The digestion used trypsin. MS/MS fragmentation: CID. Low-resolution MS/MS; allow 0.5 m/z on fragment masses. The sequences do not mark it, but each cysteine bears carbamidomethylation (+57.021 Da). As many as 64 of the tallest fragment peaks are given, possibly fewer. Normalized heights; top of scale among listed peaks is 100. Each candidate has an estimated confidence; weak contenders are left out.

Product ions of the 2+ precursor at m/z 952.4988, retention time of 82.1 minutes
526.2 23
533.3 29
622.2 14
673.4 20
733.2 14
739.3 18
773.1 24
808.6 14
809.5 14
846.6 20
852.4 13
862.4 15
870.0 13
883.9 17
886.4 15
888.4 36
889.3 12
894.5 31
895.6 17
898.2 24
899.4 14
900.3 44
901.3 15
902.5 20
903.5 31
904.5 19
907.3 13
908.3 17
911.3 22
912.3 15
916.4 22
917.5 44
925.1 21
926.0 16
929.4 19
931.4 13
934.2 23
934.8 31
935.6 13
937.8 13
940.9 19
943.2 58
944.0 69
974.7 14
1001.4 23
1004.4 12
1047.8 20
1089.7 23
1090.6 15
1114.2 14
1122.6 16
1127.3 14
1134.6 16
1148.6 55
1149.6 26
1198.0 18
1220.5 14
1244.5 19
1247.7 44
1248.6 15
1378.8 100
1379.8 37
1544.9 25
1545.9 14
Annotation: y7 = 673.4 | y9 = 900.3 | y10 = 1047.8 | y11 = 1134.6 | y13 = 1378.8 | y16(2+) = 846.6 | b5 = 526.2 | b9 = 1004.4 | p-H2O(2+) = 943.2 | y9+i = 901.3 | y13+i = 1379.8
Best match: DPGQQPFSFNIGLGSVIK 0.90
Elemental formula: C87H134N22O26 | Monoisotopic mass: 1902.9840 Da | Precursor mass error: -0.5 ppm | Matched intensity: 25% | Backbone bonds with an ion: 6 of 17 | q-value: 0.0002 | Order not shown by the fragments: D1-P2, G3-Q5, P6-F7, N10-I11, G12-K18